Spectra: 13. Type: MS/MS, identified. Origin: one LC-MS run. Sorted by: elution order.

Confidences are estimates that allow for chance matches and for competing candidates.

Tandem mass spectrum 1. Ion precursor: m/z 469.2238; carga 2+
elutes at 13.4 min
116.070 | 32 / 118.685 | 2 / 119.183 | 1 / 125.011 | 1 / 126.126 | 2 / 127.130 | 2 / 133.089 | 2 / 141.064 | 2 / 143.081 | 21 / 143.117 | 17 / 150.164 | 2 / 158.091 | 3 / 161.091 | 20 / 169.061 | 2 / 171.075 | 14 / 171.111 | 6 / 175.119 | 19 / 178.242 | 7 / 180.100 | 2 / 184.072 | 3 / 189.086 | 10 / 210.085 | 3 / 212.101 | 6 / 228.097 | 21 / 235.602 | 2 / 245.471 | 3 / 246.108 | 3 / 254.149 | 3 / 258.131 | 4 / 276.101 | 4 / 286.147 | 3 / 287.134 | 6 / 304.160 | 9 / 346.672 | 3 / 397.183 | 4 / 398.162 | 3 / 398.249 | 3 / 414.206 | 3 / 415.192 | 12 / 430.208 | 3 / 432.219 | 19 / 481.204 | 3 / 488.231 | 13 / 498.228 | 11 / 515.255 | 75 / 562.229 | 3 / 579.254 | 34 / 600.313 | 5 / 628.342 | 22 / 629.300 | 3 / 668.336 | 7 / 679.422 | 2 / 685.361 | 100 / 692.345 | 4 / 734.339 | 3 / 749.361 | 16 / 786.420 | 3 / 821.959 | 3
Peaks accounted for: 175.119 y1, 304.160 y2, 432.219 y3, 579.254 y4, 346.672 y5^2, 749.361 y6, 189.086 b2, 246.108 b3, 158.091 y1-NH3, 286.147 y2-H2O, 287.134 y2-NH3, 414.206 y3-H2O, 415.192 y3-NH3, 515.255 y4-CH4SO, 562.229 y4-NH3, 628.342 y5-CH4SO, 685.361 y6-CH4SO, 171.075 b2-H2O, 228.097 b3-H2O, 161.091 a2
Suggested sequence: STGIM(ox)QER (confident, 99%)
PTMs: oxidation on M5
Precursor neutral mass: 936.433 Da

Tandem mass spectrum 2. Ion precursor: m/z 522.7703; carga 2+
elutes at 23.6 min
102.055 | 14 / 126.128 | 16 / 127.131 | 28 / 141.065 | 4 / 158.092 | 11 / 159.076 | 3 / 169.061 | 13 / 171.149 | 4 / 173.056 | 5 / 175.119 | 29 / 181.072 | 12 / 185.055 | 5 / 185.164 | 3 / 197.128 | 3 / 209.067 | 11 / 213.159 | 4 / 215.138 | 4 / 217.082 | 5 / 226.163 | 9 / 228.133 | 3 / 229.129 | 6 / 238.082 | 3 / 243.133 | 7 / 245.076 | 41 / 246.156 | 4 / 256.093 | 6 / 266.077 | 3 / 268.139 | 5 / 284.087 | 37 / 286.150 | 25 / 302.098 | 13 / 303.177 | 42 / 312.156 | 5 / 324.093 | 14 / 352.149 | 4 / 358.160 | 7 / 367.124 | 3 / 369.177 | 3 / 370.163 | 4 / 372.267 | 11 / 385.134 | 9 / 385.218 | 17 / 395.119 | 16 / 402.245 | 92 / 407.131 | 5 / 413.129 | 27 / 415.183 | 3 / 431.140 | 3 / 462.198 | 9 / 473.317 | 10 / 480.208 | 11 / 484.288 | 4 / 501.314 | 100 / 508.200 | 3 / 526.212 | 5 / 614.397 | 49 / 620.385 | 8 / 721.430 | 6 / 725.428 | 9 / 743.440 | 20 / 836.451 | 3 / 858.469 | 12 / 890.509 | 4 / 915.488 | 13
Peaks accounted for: 175.119 y1, 246.156 y2, 303.177 y3, 402.245 y4, 501.314 y5, 614.397 y6, 743.440 y7, 858.469 y8, 915.488 y9, 302.098 b3, 431.140 b4, 158.092 y1-NH3, 229.129 y2-NH3, 286.150 y3-NH3, 385.218 y4-NH3, 484.288 y5-NH3, 725.428 y7-H2O, 169.061 b2-H2O, 284.087 b3-H2O, 413.129 b4-H2O, 526.212 b5-H2O, 102.055 a1, 159.076 a2, 173.056 GD internal, 185.164 LV-CO internal, 213.159 LV internal, 215.138 EL-CO internal, 217.082 DE-CO internal, 228.133 VGA internal, 243.133 EL internal, 245.076 DE internal, 358.160 DEL internal, 415.183 GDEL internal
Suggested sequence: EGDELVVGAR (confident, 99%)
PTMs: none
Precursor neutral mass: 1043.526 Da

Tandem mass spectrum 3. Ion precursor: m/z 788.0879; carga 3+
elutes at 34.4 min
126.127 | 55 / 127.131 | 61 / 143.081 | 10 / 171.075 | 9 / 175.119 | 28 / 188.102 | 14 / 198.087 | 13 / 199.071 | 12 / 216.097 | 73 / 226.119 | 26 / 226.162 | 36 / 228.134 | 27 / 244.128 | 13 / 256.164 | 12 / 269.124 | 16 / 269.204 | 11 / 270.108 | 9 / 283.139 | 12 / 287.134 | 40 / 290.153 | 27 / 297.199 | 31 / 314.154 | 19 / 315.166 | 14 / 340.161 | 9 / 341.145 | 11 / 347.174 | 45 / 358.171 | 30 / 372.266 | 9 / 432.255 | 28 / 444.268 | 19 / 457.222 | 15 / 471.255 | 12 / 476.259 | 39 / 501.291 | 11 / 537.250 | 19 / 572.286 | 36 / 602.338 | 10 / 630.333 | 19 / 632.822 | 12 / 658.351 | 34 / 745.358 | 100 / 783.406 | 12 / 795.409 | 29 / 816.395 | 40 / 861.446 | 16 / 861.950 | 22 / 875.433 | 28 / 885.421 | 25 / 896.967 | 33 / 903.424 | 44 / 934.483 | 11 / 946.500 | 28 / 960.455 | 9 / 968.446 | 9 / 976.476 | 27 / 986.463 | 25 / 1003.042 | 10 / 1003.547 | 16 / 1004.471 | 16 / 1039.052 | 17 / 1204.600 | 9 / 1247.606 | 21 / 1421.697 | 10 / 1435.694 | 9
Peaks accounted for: 175.119 y1, 432.255 y4, 658.351 y6, 795.409 y7, 476.259 y8^2, 632.822 y11^2, 783.406 y14^2, 861.446 y16^2, 896.967 y17^2, 946.500 y18^2, 1003.042 y19^2, 216.097 b2, 287.134 b3, 358.171 b4, 471.255 b5, 934.483 y8-NH3, 1247.606 y11-NH3, 1435.694 y13-NH3, 198.087 b2-H2O, 199.071 b2-NH3, 269.124 b3-H2O, 270.108 b3-NH3, 340.161 b4-H2O, 341.145 b4-NH3, 188.102 a2, 226.119 TAA-H2O internal, 228.134 VAG internal, 244.128 TAA internal, 256.164 AAL internal, 861.950 y16^2 13C, 1003.547 y19^2 13C
Suggested sequence: NTAALVAGVISTPTDRHPEGVTR (confident, 99%)
PTMs: none
Precursor neutral mass: 2361.242 Da

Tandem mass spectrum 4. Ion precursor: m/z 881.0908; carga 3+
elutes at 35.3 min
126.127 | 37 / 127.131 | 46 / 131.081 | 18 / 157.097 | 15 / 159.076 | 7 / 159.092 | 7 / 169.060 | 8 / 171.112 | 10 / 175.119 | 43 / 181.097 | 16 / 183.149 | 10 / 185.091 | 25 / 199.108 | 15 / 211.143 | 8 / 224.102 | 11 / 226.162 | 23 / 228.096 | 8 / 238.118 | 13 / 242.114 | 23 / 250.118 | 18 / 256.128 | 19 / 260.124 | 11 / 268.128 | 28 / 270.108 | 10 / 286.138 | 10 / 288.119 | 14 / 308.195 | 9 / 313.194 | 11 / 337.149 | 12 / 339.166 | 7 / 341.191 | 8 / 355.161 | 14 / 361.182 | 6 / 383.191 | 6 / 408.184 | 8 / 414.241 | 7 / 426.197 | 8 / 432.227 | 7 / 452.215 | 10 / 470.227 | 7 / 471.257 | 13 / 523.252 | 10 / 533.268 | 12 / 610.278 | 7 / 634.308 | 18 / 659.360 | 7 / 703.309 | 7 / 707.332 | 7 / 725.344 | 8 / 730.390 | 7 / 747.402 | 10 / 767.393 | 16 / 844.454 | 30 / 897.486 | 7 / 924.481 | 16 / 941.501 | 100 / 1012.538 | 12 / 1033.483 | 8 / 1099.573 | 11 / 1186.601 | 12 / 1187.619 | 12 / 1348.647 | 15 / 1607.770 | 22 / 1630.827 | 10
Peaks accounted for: 175.119 y1, 361.182 y3, 181.097 y3^2, 432.227 y4, 533.268 y5, 634.308 y6, 747.402 y7, 844.454 y8, 941.501 y9, 471.257 y9^2, 1012.538 y10, 1099.573 y11, 1186.601 y12, 288.119 b3, 924.481 y9-NH3, 169.060 b2-H2O, 270.108 b3-H2O, 159.076 a2, 260.124 a3, 238.118 GTP-H2O internal, 256.128 GTP internal, 268.128 TPS-H2O internal, 286.138 TPS internal, 308.195 PPL internal, 383.191 TPSP internal, 470.227 PSPTS internal
Suggested sequence: (ac)-SGTPSPTSPASPTSSASSAPPLTTAADR (fairly confident, 90%)
PTMs: acetylation on the N-terminus
Precursor neutral mass: 2640.251 Da

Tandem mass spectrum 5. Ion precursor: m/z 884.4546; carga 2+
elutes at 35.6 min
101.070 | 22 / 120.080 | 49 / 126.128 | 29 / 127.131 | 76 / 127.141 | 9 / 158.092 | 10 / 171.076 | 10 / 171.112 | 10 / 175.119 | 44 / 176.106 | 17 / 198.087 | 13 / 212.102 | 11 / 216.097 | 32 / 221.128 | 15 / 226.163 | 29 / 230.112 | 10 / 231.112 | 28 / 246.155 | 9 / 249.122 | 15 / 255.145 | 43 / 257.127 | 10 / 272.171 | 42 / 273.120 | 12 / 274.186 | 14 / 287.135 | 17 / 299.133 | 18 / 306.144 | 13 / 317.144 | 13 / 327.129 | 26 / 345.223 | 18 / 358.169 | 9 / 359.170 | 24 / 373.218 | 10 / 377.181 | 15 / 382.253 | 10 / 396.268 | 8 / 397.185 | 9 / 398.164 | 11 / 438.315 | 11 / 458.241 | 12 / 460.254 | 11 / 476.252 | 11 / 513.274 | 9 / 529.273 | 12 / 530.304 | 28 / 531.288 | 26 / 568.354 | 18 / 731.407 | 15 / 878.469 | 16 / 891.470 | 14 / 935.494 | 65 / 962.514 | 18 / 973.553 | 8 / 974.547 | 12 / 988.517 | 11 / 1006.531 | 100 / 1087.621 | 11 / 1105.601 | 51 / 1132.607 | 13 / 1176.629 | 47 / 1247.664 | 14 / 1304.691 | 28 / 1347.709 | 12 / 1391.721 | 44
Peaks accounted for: 175.119 y1, 272.171 y2, 373.218 y3, 460.254 y4, 531.288 y5, 731.407 y7, 878.469 y8, 935.494 y9, 1006.531 y10, 1105.601 y11, 1176.629 y12, 1247.664 y13, 1304.691 y14, 1391.721 y15, 249.122 b2, 377.181 b3, 158.092 y1-NH3, 255.145 y2-NH3, 513.274 y5-H2O, 988.517 y10-H2O, 231.112 b2-H2O, 359.170 b3-H2O, 221.128 a2, 171.112 AV internal, 198.087 QS-H2O internal, 212.102 TQ-H2O internal, 216.097 QS internal, 230.112 TQ internal, 273.120 QSG internal, 287.135 SGAA internal, 299.133 TQS-H2O internal, 306.144 GFT internal, 317.144 TQS internal, 101.070 Q immonium, 120.080 F immonium
Suggested sequence: FTQSGAAVAGFTVASTPR (confident, 99%)
PTMs: none
Precursor neutral mass: 1766.895 Da

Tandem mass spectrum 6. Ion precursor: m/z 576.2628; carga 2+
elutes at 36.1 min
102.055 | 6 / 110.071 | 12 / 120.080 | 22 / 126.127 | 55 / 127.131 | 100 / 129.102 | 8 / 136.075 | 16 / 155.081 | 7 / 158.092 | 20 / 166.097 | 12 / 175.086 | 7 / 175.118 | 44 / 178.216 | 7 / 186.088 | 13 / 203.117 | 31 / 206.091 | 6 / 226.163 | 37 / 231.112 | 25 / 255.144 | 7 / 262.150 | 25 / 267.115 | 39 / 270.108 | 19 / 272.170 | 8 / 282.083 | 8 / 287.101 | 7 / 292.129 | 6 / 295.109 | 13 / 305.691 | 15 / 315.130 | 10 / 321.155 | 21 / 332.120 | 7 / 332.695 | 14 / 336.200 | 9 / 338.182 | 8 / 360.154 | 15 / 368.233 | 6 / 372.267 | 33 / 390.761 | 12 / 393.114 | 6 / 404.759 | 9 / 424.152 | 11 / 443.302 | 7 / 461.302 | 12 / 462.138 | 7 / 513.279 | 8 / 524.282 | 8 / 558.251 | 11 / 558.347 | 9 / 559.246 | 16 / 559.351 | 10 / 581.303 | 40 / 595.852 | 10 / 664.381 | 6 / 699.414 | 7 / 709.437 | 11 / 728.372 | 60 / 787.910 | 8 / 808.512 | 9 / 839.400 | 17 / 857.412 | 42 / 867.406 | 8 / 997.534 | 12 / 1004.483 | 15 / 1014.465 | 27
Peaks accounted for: 175.118 y1, 338.182 y2, 524.282 y4, 581.303 y5, 728.372 y6, 857.412 y7, 1004.483 y8, 295.109 b2, 424.152 b3, 158.092 y1-NH3, 321.155 y2-NH3, 839.400 y7-H2O, 231.112 b2-CH4SO, 360.154 b3-CH4SO, 267.115 a2, 292.129 FGS internal, 102.055 E immonium, 120.080 F immonium, 136.075 Y immonium
Suggested sequence: M(ox)FEFGSVYR (confident, 99%)
PTMs: oxidation on M1
Precursor neutral mass: 1150.511 Da

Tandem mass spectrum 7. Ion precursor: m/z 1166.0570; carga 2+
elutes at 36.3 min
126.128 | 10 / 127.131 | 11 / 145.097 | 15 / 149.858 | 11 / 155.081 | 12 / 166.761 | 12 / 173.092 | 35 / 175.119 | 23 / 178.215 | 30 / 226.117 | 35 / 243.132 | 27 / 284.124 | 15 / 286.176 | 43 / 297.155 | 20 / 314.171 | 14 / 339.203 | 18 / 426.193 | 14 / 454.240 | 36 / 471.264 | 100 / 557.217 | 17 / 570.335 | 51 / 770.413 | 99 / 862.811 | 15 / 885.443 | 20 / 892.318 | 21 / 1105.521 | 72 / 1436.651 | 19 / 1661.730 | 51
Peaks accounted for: 175.119 y1, 471.264 y4, 570.335 y5, 770.413 y7, 885.443 y8, 1105.521 y10, 1661.730 y15, 173.092 b2, 286.176 b3, 454.240 y4-NH3, 155.081 b2-H2O, 145.097 a2, 226.117 PQ internal, 243.132 LE internal, 297.155 APQ internal, 314.171 LEA internal, 557.217 PQSED internal
Suggested sequence: TALLEAAPQSEDGYDAEVPAQR (fairly confident, 90%)
PTMs: none
Precursor neutral mass: 2330.099 Da

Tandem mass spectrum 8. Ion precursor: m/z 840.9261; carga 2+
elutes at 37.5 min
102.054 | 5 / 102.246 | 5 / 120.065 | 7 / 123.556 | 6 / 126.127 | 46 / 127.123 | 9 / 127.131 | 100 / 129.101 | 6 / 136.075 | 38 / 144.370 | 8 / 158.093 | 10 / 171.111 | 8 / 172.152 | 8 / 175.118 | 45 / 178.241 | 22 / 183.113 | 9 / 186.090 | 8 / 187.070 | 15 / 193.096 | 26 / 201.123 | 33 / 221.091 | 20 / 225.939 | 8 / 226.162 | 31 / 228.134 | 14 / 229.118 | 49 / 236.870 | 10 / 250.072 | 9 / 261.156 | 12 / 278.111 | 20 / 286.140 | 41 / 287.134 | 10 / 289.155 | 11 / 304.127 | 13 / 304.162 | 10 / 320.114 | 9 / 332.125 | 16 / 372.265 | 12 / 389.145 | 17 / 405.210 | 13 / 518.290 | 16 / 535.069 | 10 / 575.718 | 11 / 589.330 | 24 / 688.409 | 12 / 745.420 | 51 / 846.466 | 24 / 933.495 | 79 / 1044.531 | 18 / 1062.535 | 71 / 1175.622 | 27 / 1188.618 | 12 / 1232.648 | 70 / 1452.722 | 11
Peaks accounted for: 175.118 y1, 304.162 y2, 405.210 y3, 518.290 y4, 589.330 y5, 688.409 y6, 745.420 y7, 846.466 y8, 933.495 y9, 1062.535 y10, 1175.622 y11, 1232.648 y12, 1452.722 y14, 229.118 b2, 286.140 b3, 158.093 y1-NH3, 287.134 y2-NH3, 1044.531 y10-H2O, 201.123 a2, 171.111 GL internal, 187.070 EG internal, 193.096 GY-CO internal, 221.091 GY internal, 228.134 GVA internal, 278.111 GYG internal, 102.054 E immonium, 136.075 Y immonium
Suggested sequence: VEGYGLESTGVALTER (confident, 99%)
PTMs: none
Precursor neutral mass: 1679.838 Da

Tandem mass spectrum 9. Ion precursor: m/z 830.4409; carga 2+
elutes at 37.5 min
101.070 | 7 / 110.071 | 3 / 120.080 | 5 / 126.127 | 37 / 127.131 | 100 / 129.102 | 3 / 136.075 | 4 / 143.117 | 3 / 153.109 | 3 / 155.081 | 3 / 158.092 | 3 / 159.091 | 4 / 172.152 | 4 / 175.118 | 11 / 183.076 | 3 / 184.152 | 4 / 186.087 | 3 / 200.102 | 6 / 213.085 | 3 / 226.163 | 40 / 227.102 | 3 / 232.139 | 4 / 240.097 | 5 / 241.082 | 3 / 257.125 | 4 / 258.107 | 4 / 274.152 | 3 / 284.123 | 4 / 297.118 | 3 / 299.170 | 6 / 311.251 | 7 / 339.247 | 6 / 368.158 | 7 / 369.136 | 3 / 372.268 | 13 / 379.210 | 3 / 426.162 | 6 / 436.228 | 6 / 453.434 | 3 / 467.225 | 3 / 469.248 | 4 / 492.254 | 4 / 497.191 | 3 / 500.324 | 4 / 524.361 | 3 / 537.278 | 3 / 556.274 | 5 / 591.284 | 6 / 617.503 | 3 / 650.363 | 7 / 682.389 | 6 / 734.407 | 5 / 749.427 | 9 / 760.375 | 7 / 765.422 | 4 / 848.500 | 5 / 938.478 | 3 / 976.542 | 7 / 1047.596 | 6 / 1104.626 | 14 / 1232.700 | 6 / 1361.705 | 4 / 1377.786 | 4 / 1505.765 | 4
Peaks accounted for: 175.118 y1, 232.139 y2, 379.210 y3, 436.228 y4, 537.278 y5, 650.363 y6, 749.427 y7, 848.500 y8, 976.542 y9, 1047.596 y10, 1104.626 y11, 1361.705 y13, 299.170 b3, 556.274 b5, 158.092 y1-NH3, 143.117 a2, 257.125 QGA internal, 101.070 Q immonium, 120.080 F immonium
Suggested sequence: VAQEQGAQVVLTGFGR (confident, 99%)
PTMs: none
Precursor neutral mass: 1658.867 Da

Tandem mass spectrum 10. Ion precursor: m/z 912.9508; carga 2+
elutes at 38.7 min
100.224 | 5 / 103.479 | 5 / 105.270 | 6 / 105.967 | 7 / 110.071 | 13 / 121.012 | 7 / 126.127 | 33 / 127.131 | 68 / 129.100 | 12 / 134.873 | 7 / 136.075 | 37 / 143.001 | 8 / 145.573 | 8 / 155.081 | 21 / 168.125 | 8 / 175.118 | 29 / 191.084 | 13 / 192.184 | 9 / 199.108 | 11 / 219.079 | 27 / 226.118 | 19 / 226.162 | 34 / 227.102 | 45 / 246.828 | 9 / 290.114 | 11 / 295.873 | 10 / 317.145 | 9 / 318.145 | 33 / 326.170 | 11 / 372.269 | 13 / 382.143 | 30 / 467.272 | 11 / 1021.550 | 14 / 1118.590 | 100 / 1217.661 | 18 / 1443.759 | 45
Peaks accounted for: 175.118 y1, 1021.550 y10, 1118.590 y11, 1217.661 y12, 1443.759 y14, 219.079 b2, 382.143 b3, 155.081 b2-CH4SO, 318.145 b3-CH4SO, 191.084 a2, 199.108 PE-CO internal, 226.118 PGA internal, 227.102 PE internal, 326.170 PEV internal, 136.075 Y immonium
Suggested sequence: M(ox)AYPEVPGALQTAAYAR (fairly confident, 90%)
PTMs: oxidation on M1
Precursor neutral mass: 1823.887 Da

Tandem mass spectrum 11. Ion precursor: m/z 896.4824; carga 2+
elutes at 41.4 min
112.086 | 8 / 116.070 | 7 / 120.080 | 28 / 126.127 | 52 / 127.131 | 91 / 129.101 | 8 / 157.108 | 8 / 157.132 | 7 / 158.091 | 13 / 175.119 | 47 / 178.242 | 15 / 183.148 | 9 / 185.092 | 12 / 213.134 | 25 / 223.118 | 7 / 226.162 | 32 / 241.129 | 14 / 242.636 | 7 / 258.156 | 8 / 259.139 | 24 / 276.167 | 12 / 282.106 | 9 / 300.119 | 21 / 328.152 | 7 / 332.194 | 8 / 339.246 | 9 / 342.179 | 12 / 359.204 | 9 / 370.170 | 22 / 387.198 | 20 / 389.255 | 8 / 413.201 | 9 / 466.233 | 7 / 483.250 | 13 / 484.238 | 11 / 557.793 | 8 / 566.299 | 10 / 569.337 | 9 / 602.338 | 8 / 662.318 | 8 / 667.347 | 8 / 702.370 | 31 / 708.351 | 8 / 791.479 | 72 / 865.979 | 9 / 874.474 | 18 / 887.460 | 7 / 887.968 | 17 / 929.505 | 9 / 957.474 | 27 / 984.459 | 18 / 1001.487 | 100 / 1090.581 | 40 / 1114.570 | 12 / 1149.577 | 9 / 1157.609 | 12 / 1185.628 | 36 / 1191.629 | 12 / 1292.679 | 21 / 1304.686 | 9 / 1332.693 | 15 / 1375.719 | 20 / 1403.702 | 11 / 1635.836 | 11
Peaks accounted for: 175.119 y1, 276.167 y2, 389.255 y3, 791.479 y7, 1090.581 y10, 1191.629 y11, 1292.679 y12, 1635.836 y15, 258.156 b2, 387.198 b3, 702.370 b6, 1001.487 b9, 1114.570 b10, 557.793 b10^2, 1185.628 b11, 1332.693 b12, 1403.702 b13, 157.108 y1-H2O, 158.091 y1-NH3, 259.139 y2-NH3, 241.129 b2-NH3, 370.170 b3-NH3, 483.250 b4-NH3, 984.459 b9-NH3, 359.204 a3, 1157.609 a11, 1304.686 a12, 1375.719 a13, 887.968 precursor-NH3^2, 185.092 PS internal, 282.106 PSD-H2O internal, 300.119 PSD internal, 332.194 LAF internal, 413.201 PSDL internal, 484.238 PSDLA internal, 112.086 R-NH3 immonium, 120.080 F immonium
Suggested sequence: RTEITTPSDLAFAITR (confident, 99%)
PTMs: none
Precursor neutral mass: 1790.950 Da

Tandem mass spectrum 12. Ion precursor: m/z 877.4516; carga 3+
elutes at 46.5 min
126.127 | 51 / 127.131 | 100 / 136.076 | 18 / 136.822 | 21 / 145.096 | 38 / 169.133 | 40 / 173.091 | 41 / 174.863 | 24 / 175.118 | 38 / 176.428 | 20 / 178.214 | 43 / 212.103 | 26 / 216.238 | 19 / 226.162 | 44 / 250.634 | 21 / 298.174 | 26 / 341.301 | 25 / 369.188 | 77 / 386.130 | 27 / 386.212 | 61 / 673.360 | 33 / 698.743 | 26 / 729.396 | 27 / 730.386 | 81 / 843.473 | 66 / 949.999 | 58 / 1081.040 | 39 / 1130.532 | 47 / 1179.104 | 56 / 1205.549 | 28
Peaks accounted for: 175.118 y1, 386.212 y3, 673.360 y6, 730.386 y7, 843.473 y8, 949.999 y18^2, 1081.040 y20^2, 1179.104 y22^2, 173.091 b2, 369.188 y3-NH3, 145.096 a2, 212.103 PN internal, 298.174 TPV internal
Suggested sequence: TATPVFDGAREEEITGLLGSTVPNR (fairly confident, 90%)
PTMs: none
Precursor neutral mass: 2629.333 Da

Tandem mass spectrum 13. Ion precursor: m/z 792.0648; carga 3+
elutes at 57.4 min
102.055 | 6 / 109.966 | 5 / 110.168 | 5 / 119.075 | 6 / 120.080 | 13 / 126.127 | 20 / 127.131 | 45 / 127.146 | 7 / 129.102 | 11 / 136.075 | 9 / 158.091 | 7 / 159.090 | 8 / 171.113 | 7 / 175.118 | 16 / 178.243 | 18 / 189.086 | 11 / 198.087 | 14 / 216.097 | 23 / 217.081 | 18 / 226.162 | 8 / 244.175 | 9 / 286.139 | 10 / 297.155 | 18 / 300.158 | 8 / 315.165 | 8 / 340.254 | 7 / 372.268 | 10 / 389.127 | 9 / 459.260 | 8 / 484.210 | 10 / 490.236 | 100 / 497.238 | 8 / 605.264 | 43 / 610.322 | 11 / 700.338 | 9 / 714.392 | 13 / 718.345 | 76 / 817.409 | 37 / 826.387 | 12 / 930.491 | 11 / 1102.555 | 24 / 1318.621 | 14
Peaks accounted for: 175.118 y1, 490.236 y5, 605.264 y6, 718.345 y7, 817.409 y8, 930.491 y9, 1102.555 y11, 1318.621 y13, 216.097 b2, 315.165 b3, 158.091 y1-NH3, 700.338 y7-H2O, 198.087 b2-H2O, 297.155 b3-H2O, 497.238 b5-H2O, 610.322 b6-H2O, 826.387 b8-H2O, 171.113 VA internal, 189.086 SE-CO internal, 217.081 SE internal, 286.139 GDL internal, 389.127 SEGD internal, 102.055 E immonium
Suggested sequence: NTVAELSEVLSEGDLVIDGGNSR (fairly confident, 90%)
PTMs: none
Precursor neutral mass: 2373.173 Da

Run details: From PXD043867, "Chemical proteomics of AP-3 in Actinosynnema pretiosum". Taxonomy: Actinosynnema pretiosum. Sample conditions: strain: ATCC 31280; material: mycelium cell lysate; genotype: wild type; extract: photoaffinity probe pull-down, streptavidin enrichment; tmt mix: dead-YNE control probe (126) and QG-YNE AP-3 probe (127). Peptides were produced with trypsin as the protease. Recorded with HCD fragmentation (instrument: Orbitrap Fusion Lumos).